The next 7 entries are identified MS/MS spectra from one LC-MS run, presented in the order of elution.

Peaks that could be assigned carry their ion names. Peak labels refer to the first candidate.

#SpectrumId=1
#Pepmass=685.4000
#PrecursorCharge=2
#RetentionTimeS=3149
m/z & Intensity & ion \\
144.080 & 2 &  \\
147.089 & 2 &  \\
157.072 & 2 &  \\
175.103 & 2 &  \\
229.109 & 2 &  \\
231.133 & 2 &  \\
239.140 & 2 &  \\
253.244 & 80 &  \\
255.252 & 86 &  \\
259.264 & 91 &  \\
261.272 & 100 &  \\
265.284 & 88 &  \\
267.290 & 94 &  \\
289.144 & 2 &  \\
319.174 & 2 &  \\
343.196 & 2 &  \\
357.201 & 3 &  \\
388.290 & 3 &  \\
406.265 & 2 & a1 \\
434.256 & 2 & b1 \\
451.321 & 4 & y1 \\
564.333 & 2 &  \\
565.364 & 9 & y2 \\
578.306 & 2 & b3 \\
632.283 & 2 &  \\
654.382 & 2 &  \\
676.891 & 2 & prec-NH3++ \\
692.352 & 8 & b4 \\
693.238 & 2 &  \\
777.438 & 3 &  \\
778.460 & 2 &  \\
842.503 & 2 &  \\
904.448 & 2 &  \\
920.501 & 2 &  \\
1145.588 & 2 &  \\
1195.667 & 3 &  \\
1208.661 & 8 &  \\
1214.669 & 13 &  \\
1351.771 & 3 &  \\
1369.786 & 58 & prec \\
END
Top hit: (tmtpro)-EGSNINK(tmtpro)
Assignment confidence: good, 90%

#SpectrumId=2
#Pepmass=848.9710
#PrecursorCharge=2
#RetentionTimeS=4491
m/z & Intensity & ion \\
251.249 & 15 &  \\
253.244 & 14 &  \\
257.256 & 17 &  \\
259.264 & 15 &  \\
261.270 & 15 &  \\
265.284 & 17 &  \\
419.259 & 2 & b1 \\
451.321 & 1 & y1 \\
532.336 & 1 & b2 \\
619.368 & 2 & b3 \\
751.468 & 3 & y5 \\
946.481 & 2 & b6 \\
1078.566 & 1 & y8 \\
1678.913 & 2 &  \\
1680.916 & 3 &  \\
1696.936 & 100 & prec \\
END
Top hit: (tmtpro)-NLSPDDGGSVK(tmtpro)
Assignment confidence: good, 90%

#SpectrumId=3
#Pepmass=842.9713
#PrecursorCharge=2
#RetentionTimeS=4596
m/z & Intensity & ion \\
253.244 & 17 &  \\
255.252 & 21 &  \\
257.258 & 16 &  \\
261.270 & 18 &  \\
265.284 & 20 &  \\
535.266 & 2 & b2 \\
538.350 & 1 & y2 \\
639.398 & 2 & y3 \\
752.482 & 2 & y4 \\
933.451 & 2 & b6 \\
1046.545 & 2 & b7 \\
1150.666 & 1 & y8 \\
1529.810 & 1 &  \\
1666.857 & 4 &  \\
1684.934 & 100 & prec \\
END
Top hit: (tmtpro)-DDQGNVLTSK(tmtpro)
Assignment confidence: good, 90%

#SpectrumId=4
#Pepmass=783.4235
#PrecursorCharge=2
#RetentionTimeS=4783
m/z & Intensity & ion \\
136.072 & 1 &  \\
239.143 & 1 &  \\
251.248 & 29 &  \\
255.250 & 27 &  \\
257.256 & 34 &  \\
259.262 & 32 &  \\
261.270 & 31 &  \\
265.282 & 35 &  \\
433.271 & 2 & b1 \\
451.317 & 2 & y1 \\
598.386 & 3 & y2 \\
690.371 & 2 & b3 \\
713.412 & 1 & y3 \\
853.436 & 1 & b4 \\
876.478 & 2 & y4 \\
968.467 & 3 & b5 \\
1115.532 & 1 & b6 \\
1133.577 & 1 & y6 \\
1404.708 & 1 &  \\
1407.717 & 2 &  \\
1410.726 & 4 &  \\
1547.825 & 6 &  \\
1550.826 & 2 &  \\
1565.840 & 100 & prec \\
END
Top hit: (tmtpro)-QQEYDFK(tmtpro)
Assignment confidence: good, 90%

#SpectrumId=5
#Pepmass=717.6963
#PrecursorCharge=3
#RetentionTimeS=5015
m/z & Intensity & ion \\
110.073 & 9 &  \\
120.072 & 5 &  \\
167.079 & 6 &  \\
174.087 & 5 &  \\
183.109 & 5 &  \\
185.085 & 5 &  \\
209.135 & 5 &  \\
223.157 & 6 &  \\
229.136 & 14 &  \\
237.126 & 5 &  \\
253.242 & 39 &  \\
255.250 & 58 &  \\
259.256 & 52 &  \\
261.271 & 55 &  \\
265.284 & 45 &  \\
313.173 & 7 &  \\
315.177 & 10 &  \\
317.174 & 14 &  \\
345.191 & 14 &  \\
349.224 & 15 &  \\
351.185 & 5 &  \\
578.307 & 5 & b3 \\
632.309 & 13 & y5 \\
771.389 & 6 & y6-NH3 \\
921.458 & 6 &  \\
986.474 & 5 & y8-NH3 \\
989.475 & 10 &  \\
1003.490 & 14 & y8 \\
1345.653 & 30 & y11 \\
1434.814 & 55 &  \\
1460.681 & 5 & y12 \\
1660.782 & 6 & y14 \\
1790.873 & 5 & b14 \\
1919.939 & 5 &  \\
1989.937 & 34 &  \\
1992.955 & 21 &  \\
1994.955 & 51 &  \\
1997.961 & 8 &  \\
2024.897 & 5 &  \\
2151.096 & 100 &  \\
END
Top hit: (tmtpro)-GESLDNLDSQRPSSWR
Assignment confidence: good, 90%

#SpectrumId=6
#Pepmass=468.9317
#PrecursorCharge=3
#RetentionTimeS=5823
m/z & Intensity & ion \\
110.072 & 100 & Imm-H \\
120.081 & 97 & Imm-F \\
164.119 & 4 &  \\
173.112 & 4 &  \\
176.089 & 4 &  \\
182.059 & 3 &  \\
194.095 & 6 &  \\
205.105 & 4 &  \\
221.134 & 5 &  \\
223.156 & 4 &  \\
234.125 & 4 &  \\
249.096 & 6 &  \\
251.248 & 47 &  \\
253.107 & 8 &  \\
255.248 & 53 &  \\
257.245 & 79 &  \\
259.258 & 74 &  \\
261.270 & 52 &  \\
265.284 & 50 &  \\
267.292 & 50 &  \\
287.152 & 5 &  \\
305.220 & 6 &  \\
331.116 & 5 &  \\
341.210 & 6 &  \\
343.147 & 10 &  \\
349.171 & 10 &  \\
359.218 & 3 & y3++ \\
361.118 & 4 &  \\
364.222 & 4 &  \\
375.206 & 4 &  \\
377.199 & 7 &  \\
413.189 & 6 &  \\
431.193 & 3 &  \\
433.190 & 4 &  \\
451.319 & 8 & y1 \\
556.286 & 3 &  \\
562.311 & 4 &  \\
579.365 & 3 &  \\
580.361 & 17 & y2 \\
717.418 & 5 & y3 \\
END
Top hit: (ac)-ATNFLVHEK(tmtpro)
Assignment confidence: good, 90%

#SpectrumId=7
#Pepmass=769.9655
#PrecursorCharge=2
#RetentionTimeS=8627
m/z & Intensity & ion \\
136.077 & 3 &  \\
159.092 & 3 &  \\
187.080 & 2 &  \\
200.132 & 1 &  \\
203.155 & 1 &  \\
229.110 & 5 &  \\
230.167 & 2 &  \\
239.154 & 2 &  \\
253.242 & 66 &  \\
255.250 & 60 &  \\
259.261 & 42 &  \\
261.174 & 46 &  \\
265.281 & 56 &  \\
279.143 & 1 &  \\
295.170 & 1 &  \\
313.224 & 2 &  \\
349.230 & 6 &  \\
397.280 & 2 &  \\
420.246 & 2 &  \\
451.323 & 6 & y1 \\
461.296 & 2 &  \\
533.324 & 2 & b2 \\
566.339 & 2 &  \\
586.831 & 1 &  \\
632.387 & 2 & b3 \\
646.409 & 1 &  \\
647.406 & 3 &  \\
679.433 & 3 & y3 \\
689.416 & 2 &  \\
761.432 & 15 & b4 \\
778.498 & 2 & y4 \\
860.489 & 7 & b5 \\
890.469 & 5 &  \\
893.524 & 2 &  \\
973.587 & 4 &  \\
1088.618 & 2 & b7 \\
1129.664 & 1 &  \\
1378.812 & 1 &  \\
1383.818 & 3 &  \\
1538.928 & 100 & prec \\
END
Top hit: (tmtpro)-VEVEVEVK(tmtpro)
Assignment confidence: good, 90%

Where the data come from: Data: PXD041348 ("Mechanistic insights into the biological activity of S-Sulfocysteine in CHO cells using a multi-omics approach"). Organism(s): Cricetulus griseus. Sample details: run type: fraction series; strain: CHO-K1 GS; material: cells; extract: tryptic peptides, high pH reversed-phase fraction; fraction: fraction 2. Digested with trypsin. Recorded on timsTOF Pro.